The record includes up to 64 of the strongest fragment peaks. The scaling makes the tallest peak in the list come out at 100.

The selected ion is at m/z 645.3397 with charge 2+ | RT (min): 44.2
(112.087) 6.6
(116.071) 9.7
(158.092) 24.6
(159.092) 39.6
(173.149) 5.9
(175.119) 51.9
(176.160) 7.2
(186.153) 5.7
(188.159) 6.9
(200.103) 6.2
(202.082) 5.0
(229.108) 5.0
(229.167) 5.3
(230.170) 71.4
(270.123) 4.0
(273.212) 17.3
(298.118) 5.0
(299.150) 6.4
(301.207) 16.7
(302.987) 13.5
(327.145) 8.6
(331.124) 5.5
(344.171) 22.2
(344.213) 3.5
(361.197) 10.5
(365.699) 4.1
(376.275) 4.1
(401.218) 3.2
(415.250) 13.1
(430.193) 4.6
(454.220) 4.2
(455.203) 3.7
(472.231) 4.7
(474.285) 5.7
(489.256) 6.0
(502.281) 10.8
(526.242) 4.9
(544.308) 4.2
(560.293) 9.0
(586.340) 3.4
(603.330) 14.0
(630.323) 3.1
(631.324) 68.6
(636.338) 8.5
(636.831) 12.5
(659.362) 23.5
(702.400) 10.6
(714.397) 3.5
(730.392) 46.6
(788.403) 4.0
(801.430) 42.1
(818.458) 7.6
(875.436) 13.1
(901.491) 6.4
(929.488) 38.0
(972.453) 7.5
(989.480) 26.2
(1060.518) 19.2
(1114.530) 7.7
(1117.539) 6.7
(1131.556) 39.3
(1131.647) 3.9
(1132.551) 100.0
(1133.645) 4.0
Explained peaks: {"230.170": "cleaved tag", "631.324": "b4", "175.119": "y1", "730.392": "b5", "801.430": "b6", "159.092": "immonium W", "929.488": "b7", "989.480": "y8", "158.092": "y1-NH3", "659.362": "y5", "344.171": "y2-NH3", "273.212": "a1", "301.207": "b1", "603.330": "a4", "415.250": "b2", "875.436": "y7", "636.831": "prec-NH3++", "502.281": "b3", "702.400": "a5", "361.197": "y2", "560.293": "y4", "636.338": "prec-H2O++", "972.453": "y8-NH3", "112.087": "immonium R-NH3", "901.491": "a7", "200.103": "int(AQ)", "489.256": "y3", "474.285": "a3", "331.124": "int(NSE)", "202.082": "int(NS)", "472.231": "y3-NH3", "430.193": "int(NSEV)", "788.403": "y6"}
Putative IDs: {"[TMT6plex]-ANSEVAQWR": "99%"}
Molecular formula: C53[13C]4H89N16[15N]O17
Calculated monoisotopic mass: 1288.6727 Da
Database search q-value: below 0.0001
Measured neutral mass: 1288.665 Da

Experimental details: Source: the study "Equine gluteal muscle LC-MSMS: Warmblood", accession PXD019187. Sample organism: Equus caballus. The study asks which molecular changes drive myofibrillar myopathy (MFM) in Warmblood horses. Gluteus medius biopsies from 5 MFM and 4 control Warmblood horses were profiled by TMT10 quantitative proteomics alongside a separate mRNA-seq dataset. Sample details: strain: Warmblood; material: gluteus medius muscle; mixed groups: myofibrillar myopathy and control horses in one TMT10 set; extract: RIPA buffer protein extract, tryptic peptides. The sample was digested using trypsin. Analysis was carried out on Q Exactive HF.